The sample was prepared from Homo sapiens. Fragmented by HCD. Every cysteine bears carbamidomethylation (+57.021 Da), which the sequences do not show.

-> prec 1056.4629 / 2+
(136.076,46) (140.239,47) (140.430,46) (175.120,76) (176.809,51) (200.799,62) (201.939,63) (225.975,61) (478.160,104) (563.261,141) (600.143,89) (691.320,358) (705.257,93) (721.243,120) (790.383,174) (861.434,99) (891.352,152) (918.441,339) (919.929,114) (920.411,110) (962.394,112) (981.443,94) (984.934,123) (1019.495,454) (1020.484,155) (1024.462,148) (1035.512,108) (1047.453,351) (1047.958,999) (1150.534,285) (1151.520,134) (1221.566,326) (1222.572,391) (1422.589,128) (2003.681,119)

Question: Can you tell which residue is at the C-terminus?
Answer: R, arginine.

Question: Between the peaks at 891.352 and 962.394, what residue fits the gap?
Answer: Spacing 71.042 -> alanine (A), residue mass 71.037.

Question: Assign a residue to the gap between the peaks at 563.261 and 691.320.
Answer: Spacing 128.059 -> glutamine (Q), residue mass 128.059.

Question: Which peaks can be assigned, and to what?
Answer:
175.120 → y1
563.261 → y4
691.320 → y5
790.383 → y6
861.434 → y7
918.441 → y8
1019.495 → y9
1150.534 → y10
1221.566 → y11
919.929 → y18++
478.160 → b5
721.243 → b8
891.352 → b10
962.394 → b11
1024.462 → p-CH4SO++
1047.453 → p-H2O++
1047.958 → p-NH3++
1222.572 → y11 iso1

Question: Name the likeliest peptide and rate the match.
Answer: SGEM(+15.99)GAGDGLAMTGAVQEQMR - secure

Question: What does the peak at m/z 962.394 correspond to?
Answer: The ion b11 accounts for m/z 962.394: the first 11 residues (SGEMGAGDGLA), charge 1+.

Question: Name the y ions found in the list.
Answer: y1, y4, y5, y6, y7, y8, y9, y10, y11 and y18.

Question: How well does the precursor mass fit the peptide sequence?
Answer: The computed m/z is 1056.4614; the error is therefore +1.5 ppm.

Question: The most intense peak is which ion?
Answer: Identity of m/z 1047.958: p-NH3++ - the whole peptide after loss of ammonia.